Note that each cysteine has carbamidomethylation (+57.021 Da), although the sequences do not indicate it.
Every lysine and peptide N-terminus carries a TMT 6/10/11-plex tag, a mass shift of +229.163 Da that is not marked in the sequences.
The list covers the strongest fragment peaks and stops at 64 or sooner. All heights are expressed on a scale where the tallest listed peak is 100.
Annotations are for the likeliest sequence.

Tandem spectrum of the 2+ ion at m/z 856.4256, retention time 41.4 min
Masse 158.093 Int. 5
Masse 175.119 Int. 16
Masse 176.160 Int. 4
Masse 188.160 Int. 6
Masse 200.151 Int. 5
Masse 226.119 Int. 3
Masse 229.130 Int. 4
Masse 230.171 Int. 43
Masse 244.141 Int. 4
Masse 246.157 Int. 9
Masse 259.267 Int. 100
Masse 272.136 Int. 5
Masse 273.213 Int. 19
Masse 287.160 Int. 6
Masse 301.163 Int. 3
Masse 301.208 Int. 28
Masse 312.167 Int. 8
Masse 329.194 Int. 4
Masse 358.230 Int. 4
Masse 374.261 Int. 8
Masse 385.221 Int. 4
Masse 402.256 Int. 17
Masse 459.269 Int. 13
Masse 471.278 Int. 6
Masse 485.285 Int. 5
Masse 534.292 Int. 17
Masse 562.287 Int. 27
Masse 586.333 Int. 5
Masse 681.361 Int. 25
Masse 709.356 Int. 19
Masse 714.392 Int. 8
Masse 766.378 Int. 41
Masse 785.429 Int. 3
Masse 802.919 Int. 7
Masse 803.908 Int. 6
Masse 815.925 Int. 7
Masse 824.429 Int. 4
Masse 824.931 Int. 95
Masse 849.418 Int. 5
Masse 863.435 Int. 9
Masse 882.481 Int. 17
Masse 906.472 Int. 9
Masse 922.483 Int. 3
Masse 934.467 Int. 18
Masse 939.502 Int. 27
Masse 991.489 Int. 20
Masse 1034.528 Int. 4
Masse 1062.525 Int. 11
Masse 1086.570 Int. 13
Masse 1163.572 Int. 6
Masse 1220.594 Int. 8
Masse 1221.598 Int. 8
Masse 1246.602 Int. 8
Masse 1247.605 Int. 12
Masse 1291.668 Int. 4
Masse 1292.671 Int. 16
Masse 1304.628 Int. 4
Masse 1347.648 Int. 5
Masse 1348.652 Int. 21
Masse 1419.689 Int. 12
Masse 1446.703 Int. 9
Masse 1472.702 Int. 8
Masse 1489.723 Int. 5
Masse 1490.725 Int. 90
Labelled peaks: 175.119 -> y1 +R, 246.157 -> y2 +A, 301.208 -> b1 +A, 402.256 -> b2 +T, 562.287 -> b3 +C, 709.356 -> b4 +F, 766.378 -> b5 +G, 863.435 -> b6 +P, 934.467 -> b7 +A, 991.489 -> b8 +G, 1062.525 -> b9 +A, 1163.572 -> b10 +T, 1220.594 -> b11 +G, 158.093 -> y1-17, 229.130 -> y2-17, 329.194 -> y3-64, 485.285 -> y5-64, 586.333 -> y6-64, 714.392 -> y8-64, 785.429 -> y9-64, 882.481 -> y10-64, 939.502 -> y11-64, 1086.570 -> y12-64, 1246.602 -> y13-64, 1347.648 -> y14-64, 273.213 -> a1, 374.261 -> a2, 534.292 -> a3, 681.361 -> a4, 906.472 -> a7, 1034.528 -> a9, 824.429 -> p-64(2+), 226.119 -> internal-GPA, 230.171 -> intact tag, 1221.598 -> b11 13C, 1247.605 -> y13-64 13C
Best match: ATCFGPAGATGVM[Oxidation]AR (99%)
PTMs: oxidation on M13 | Elemental formula: C69[13C]4H119N20[15N]O22S2 | Calculated mass: 1710.8385 Da | Mass error: -1.1 ppm | Intensity explained: 51% | From protein: Probable cytosol aminopeptidase (pepA, O32106) | Location: 469-483 | Species: Bacillus subtilis | Precursor neutral mass: 1710.837 Da | Residues whose order the peaks leave open: V12-M13

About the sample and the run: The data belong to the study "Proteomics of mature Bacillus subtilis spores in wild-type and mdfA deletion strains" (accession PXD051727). Sample species: Bacillus subtilis PY79. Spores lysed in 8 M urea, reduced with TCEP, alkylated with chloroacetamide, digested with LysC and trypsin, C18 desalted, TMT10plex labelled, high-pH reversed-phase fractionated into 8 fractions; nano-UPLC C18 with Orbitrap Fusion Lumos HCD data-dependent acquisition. Recorded for this sample: strain: PY79; material: mature spores; extract: high pH reversed-phase peptide fraction; fraction: 6. Digestion enzyme: trypsin.